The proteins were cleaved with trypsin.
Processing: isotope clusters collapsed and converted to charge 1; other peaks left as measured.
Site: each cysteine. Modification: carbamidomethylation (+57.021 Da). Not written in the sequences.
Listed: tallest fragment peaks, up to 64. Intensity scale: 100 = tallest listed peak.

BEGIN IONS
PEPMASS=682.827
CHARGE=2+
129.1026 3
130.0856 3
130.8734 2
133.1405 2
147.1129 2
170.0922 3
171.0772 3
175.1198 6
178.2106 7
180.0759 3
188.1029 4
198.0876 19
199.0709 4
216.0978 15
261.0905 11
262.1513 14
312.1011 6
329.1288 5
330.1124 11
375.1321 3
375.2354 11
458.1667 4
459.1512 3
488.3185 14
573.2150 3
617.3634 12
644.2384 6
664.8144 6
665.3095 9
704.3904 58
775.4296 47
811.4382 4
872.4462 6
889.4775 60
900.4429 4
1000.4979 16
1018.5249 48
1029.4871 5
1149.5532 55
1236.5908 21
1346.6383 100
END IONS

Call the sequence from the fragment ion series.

With m/z 682.827 and charge 2+, the precursor has a neutral mass of 1363.639 Da.

In the y series, reading runs from the C-terminus and begins at water plus a proton (19.018):
y1 175.1198: +156.1020 = R
y2 262.1513: +87.0315 = S
y3 375.2354: +113.0841 = L/I
y4 488.3185: +113.0831 = L/I
y5 617.3634: +129.0449 = E
y6 704.3904: +87.0270 = S
y7 775.4296: +71.0392 = A
y8 889.4775: +114.0479 = N
y9 1018.5249: +129.0474 = E
y10 1149.5532: +131.0283 = M
y11 1236.5908: +87.0376 = S
Subtract the last y ion from the whole peptide (MH+): 128.06 = Q

Assigned peptide QSMENASELLSR, theoretical mass 1363.640 Da. These steps cannot tell L from I.

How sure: near certain
Interpreted peaks: 889.4775 = y8, 704.3904 = y6, 1149.5532 = y10, 1018.5249 = y9, 775.4296 = y7, 1236.5908 = y11, 198.0876 = b2-H2O, 1000.4979 = y9-H2O, 216.0978 = b2, 262.1513 = y2, 488.3185 = y4, 617.3634 = y5, 330.1124 = b3-NH3, 375.2354 = y3, 261.0905 = int. ME, 644.2384 = b6-NH3, 175.1198 = y1, 872.4462 = y8-NH3, 329.1288 = b3-H2O, 458.1667 = b4-H2O, 199.0709 = b2-NH3, 188.1029 = a2, 375.1321 = int. MEN, 459.1512 = b4-NH3